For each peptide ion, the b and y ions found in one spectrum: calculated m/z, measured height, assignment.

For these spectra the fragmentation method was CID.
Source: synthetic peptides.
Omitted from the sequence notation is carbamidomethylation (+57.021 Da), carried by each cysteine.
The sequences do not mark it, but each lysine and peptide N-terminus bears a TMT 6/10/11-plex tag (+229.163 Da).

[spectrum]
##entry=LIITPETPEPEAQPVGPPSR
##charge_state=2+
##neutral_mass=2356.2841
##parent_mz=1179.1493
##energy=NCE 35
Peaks
343.254/60 "b1"
456.338/310 "b2"
513.278/40 "y5"
569.422/310 "b3"
670.470/480 "b4"
709.399/140 "y7"
837.458/30 "y8"
844.418/30 "y16²⁺"
894.942/10 "y17²⁺"
896.565/110 "b6"
908.495/130 "y9"
997.613/180 "b7"
1037.537/20 "y10"
1094.666/10 "b8"
1134.590/280 "y11"
1223.708/160 "b9"
1263.633/30 "y12"
1360.686/370 "y13"
1449.804/70 "b11"
1461.733/130 "y14"
1520.841/30 "b12"
1590.776/40 "y15"
1648.900/100 "b13"
1687.829/1000 "y16"
1745.952/20 "b14"
1788.876/270 "y17"
1845.021/50 "b15"
1902.042/160 "b16"

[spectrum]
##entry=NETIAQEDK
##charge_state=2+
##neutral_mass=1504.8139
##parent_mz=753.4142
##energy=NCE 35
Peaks
344.213/97 "b1"
376.276/861 "y1"
466.766/83 "y6²⁺"
473.256/264 "b2"
491.303/236 "y2"
574.303/236 "b3"
620.345/167 "y3"
687.387/458 "b4"
758.425/125 "b5"
819.441/486 "y5"
886.483/167 "b6"
932.525/167 "y6"
1015.526/250 "b7"
1033.573/417 "y7"
1130.553/1000 "b8"
1162.615/125 "y8"

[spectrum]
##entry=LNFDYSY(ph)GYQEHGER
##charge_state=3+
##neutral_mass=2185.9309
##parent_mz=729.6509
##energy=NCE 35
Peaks
249.625/150 "y4²⁺"
304.162/50 "y2"
314.146/50 "y5²⁺"
343.254/270 "b1"
361.183/510 "y3"
378.175/180 "y6²⁺"
457.297/250 "b2"
459.707/210 "y7²⁺"
488.218/480 "y8²⁺"
498.242/690 "y4"
604.366/310 "b3"
609.732/450 "y9²⁺"
627.284/700 "y5"
653.248/550 "y10²⁺"
719.393/1000 "b4"
734.780/30 "y11²⁺"
755.343/540 "y6"
792.294/260 "y12²⁺"
865.828/180 "y13²⁺"
882.456/740 "b5"
913.885/440 "b12²⁺"
918.406/220 "y7"
922.849/120 "y14²⁺"
942.396/150 "b13²⁺"
969.488/540 "b6"
975.428/760 "y8"
1006.917/740 "b14²⁺"
1212.518/180 "b7"
1218.458/140 "y9"
1269.539/450 "b8"
1305.490/220 "y10"
1432.602/110 "b9"
1468.553/10 "y11"
1560.661/30 "b10"
1689.703/50 "b11"

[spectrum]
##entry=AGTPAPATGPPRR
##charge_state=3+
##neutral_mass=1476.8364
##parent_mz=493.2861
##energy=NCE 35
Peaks
175.119/130 "y1"
263.166/70 "y4²⁺"
291.677/110 "y5²⁺"
301.207/40 "b1"
342.201/130 "y6²⁺"
358.229/40 "b2"
377.720/20 "y7²⁺"
426.246/660 "y8²⁺"
428.273/50 "y3"
459.276/370 "b3"
461.764/50 "y9²⁺"
510.291/100 "y10²⁺"
525.326/150 "y4"
556.329/10 "b4"
560.815/30 "y11²⁺"
582.347/140 "y5"
589.325/160 "y12²⁺"
627.366/1000 "b5"
652.370/490 "b12²⁺"
683.395/100 "y6"
754.432/50 "y7"
795.456/70 "b7"
851.485/50 "y8"
896.504/20 "b8"
953.525/30 "b9"

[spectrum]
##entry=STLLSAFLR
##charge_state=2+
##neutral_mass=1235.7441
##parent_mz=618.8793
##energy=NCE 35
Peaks
175.119/70 "y1"
253.658/20 "y4²⁺"
288.203/50 "y2"
317.202/200 "b1"
418.250/330 "b2"
435.271/50 "y3"
506.309/120 "y4"
531.334/420 "b3"
593.341/370 "y5"
644.418/470 "b4"
706.425/360 "y6"
731.450/310 "b5"
802.487/770 "b6"
819.509/280 "y7"
920.556/430 "y8"
949.556/1000 "b7"
1062.640/480 "b8"

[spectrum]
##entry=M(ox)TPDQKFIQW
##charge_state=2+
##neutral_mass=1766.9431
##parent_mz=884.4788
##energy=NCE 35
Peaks
333.156/23 "y2"
377.206/91 "b1"
478.253/114 "b2"
575.306/23 "b3"
588.328/91 "b6²⁺"
593.308/68 "y4"
597.329/23 "y7²⁺"
645.856/45 "y8²⁺"
661.863/330 "b7²⁺"
690.333/682 "b4"
696.380/45 "y9²⁺"
718.405/784 "b8²⁺"
782.434/1000 "b9²⁺"
818.392/68 "b5"
950.566/80 "y5"
1078.625/1000 "y6"
1175.649/68 "b6"
1193.652/34 "y7"
1290.704/477 "y8"
1322.718/34 "b7"
1391.752/193 "y9"
1435.802/57 "b8"